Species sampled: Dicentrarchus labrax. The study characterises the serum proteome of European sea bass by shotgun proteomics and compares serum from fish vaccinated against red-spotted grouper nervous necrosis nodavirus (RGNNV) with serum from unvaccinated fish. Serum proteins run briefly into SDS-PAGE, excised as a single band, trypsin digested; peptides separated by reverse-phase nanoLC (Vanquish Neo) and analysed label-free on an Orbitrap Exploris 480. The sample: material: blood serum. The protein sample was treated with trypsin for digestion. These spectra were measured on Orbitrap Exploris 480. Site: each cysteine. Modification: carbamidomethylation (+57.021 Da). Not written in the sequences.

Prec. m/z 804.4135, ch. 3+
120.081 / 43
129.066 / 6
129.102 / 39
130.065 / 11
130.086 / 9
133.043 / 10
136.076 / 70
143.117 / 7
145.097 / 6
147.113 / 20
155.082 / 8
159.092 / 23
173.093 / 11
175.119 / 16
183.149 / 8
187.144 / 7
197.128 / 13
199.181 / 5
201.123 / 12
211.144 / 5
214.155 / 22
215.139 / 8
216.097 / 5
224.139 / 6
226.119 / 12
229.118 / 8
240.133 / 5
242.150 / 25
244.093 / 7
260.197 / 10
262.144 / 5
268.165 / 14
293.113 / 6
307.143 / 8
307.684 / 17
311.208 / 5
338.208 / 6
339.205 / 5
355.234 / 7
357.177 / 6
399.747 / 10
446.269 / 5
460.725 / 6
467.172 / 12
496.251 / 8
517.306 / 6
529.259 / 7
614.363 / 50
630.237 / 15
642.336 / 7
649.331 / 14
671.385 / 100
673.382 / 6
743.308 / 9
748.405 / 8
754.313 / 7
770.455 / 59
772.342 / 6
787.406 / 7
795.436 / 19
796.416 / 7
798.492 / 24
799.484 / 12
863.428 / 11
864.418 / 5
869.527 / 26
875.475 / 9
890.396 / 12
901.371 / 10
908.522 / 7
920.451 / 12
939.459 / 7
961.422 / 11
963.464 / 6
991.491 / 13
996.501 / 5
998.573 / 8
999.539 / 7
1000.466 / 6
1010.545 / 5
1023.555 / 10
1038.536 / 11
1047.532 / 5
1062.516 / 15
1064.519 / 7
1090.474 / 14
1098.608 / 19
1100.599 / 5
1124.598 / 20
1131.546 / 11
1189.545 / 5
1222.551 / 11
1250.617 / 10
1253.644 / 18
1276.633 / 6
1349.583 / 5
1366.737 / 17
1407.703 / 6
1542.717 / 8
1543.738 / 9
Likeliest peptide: ATIQDIFSKMDYEVVGPAALSR
Reliability: 0.99
Other contenders: none
Mods: none; Theoretical neutral mass: 2410.2202 Da; Intensity explained: 40%; Backbone bonds with an ion: 14 of 21; Source protein: Hemoglobin, beta embryonic 1.3 (LOC127357134, A0A1L6V015); Protein positions: 10-31; Taxon: Dicentrarchus labrax; Measured neutral mass: 2410.219 Da; Order taken from the database: A1-T2, I3-D5, F7-K9, A19-S21
Identified fragments:
- y1, 175.119
- y4, 446.269
- y5, 517.306
- y6, 614.363
- y6(2+), 307.684
- y7, 671.385
- y8, 770.455
- y9, 869.527
- y10, 998.573
- y12, 1276.633
- y13, 1407.703
- b2, 173.093
- b5, 529.259
- b6, 642.336
- b11, 1250.617
- b13, 1542.717
- b2-18, 155.082
- b3-18, 268.165
- b17-17(2+), 939.459
- a2, 145.097
- internal GPA, 226.119
- internal PAA, 240.133
- internal IQD, 357.177
- imm F, 120.081
- imm Y, 136.076
Likely interfering peptide: QLLETDSGMFLILK, charge 2, m/z 804.44; its peaks: y1 147.113, b2 242.150, y2 260.197, b3 355.234, y9 1023.555, y10 1124.598, y11 1253.644, y12 1366.737